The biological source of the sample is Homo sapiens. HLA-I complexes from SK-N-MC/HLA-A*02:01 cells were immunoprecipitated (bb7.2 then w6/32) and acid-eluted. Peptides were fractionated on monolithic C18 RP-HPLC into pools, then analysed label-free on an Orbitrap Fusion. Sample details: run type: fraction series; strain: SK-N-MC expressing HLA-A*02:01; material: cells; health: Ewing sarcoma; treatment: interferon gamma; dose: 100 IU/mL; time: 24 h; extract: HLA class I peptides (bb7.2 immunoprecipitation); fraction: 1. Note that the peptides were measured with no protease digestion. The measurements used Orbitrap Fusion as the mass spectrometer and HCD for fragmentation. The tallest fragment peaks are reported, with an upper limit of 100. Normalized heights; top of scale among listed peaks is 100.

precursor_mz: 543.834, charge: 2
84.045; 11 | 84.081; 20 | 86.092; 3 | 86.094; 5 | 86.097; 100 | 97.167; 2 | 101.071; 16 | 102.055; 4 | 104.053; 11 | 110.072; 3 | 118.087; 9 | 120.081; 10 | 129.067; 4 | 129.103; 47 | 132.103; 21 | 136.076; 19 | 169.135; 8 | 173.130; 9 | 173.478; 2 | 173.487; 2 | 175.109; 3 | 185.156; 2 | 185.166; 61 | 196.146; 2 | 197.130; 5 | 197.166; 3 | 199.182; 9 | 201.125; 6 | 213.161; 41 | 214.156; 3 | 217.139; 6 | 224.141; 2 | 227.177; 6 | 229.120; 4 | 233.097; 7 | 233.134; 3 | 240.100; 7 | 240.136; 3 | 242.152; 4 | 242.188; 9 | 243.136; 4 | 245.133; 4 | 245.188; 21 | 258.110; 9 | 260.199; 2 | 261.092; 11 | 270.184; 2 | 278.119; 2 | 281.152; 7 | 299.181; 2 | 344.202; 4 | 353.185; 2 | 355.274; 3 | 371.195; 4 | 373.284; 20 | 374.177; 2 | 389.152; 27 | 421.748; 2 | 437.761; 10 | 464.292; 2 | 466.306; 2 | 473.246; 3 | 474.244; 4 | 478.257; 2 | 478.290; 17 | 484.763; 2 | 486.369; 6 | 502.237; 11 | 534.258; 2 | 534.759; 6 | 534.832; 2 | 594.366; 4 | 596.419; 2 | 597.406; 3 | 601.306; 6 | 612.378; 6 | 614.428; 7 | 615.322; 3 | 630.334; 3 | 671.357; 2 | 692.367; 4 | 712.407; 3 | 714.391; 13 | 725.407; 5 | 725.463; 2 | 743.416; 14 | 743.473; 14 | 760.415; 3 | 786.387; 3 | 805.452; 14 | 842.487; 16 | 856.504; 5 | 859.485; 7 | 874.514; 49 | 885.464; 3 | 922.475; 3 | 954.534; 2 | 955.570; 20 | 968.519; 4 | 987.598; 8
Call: VLMEQIKLL
P(correct): 99%
Mods: none
Molecular formula: C50H91N11O13S
Explained intensity: 68%
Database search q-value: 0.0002
Stretches of unproven order: none
Explained peaks: imm E-H2O at 84.05 | imm K-NH3 at 84.08 | imm L/I at 86.10 | imm Q at 101.07 | imm E at 102.06 | imm M at 104.05 | y1 at 132.10 | a2 at 185.17 | b2 at 213.16 | int(QI-CO) at 214.16 | int(LM-CO) at 217.14 | y2-H2O at 227.18 | int(ME-CO) at 233.10 | int(EQ-H2O) at 240.10 | int(QI) at 242.15 | int(IK) at 242.19 | int(LM) at 245.13 | y2 at 245.19 | int(EQ) at 258.11 | int(ME) at 261.09 | b3 at 344.20 | int(EQI-H2O) at 353.19 | y3-H2O at 355.27 | int(EQI) at 371.20 | y3 at 373.28 | int(LME) at 374.18 | int(MEQ) at 389.15 | b7++ at 421.75 | y7++ at 437.76 | b4 at 473.25 | b8++ at 478.29 | y4 at 486.37 | int(LMEQ) at 502.24 | precursor-H2O++ at 534.83 | y5-NH3 at 597.41 | b5 at 601.31 | y5 at 614.43 | b6 at 714.39 | y6-H2O at 725.46 | y6 at 743.47 | b7 at 842.49 | y7-H2O at 856.50 | y7 at 874.51 | b8 at 955.57 | y8 at 987.60